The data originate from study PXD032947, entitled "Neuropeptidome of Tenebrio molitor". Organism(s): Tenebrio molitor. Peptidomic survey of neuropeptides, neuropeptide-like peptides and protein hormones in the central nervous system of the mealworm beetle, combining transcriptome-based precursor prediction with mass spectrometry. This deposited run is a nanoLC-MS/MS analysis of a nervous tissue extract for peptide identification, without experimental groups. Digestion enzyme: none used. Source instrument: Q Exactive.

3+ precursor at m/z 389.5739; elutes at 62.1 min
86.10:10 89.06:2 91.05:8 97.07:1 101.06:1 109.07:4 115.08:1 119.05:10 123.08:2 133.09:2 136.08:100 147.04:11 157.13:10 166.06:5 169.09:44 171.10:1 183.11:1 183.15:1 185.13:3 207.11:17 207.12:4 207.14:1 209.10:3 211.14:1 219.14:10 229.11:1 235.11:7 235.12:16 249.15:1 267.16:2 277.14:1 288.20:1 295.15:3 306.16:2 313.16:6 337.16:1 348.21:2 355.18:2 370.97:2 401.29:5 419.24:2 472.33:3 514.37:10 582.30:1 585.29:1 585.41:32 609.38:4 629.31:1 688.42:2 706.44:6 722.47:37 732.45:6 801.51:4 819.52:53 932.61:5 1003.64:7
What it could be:
  YALPHAILRL	99%
Elemental formula: C56H91N15O12; Explained intensity: 69%; Bond coverage: 8 of 9; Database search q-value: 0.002; Measured neutral mass: 1165.700 Da; Order taken from the database: R9-L10
Fragment ions:
- 86.10: imm(L/I)
- 136.08: imm(Y)
- 157.13: internal AL-CO
- 183.15: internal LP-CO
- 185.13: internal AL
- 207.11: a2
- 207.12: internal PH-CO
- 209.10: internal HA
- 211.14: internal LP
- 235.11: b2
- 235.12: internal PH
- 288.20: y2
- 306.16: internal PHA
- 348.21: internal LPH
- 401.29: y3
- 419.24: internal ALPH
- 514.37: y4
- 582.30: b5
- 585.41: y5
- 688.42: internal PHAILR
- 722.47: y6
- 819.52: y7
- 932.61: y8
- 1003.64: y9